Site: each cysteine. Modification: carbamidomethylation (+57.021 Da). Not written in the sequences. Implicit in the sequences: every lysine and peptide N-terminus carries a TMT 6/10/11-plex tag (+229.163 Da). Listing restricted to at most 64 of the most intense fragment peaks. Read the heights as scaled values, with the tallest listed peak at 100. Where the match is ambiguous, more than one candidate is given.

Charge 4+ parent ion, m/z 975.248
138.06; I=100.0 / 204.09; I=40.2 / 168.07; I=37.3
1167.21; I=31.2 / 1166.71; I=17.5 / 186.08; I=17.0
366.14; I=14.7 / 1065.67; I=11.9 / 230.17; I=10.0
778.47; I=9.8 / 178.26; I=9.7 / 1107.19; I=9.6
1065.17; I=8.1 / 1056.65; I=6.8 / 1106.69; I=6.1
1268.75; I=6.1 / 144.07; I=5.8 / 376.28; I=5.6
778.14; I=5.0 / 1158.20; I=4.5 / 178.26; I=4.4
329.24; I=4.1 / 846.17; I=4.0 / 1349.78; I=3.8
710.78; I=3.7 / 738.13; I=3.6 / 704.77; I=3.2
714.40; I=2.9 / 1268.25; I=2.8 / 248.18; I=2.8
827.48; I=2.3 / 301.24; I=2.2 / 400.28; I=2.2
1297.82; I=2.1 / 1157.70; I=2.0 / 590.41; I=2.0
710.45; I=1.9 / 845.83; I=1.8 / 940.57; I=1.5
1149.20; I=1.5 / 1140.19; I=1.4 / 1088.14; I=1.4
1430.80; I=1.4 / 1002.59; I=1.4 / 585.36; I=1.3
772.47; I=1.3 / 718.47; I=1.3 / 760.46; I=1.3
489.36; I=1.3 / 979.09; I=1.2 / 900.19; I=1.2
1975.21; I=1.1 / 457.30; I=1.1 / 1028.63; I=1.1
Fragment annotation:
* 138.06 = oxonium HexNAc fragment
* 144.07 = oxonium HexNAc fragment
* 168.07 = oxonium HexNAc-2H2O
* 186.08 = oxonium HexNAc-H2O
* 204.09 = oxonium HexNAc
* 230.17 = whole tag
* 301.24 = a1
* 329.24 = b1
* 366.14 = oxonium HexHexNAc
* 376.28 = y1
* 400.28 = b2
* 457.30 = b3
* 489.36 = y2
* 585.36 = b4
* 590.41 = y3
* 710.45 = Y0^3+
* 710.78 = Y0^3+ iso1
* 714.40 = b5
* 718.47 = y4
* 778.14 = Y1^3+
* 778.47 = Y1^3+ iso1
* 827.48 = b6
* 845.83 = Y2^3+
* 846.17 = Y2^3+ iso1
* 940.57 = b7
* 1065.17 = Y0^2+
* 1065.67 = Y0^2+ iso1
* 1166.71 = Y1^2+
* 1167.21 = Y1^2+ iso1
* 1268.25 = Y2^2+
* 1268.75 = Y2^2+ iso1
* 1297.82 = b8
Suggested sequence: VAGQELLKNQTLK plus an N-glycan near 1769 Da; its composition is open - 0.90

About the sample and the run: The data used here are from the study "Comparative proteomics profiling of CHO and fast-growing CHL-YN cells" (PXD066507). Origin (species): Cricetulus griseus. Experimental condition: tmt channels: CHO-K1-IgG cells, CHL-YN-IgG cells, lung tissue (triplicates); fraction: 12. Digestion was done with trypsin. Acquisition details: instrument Orbitrap Fusion Lumos, fragmentation HCD.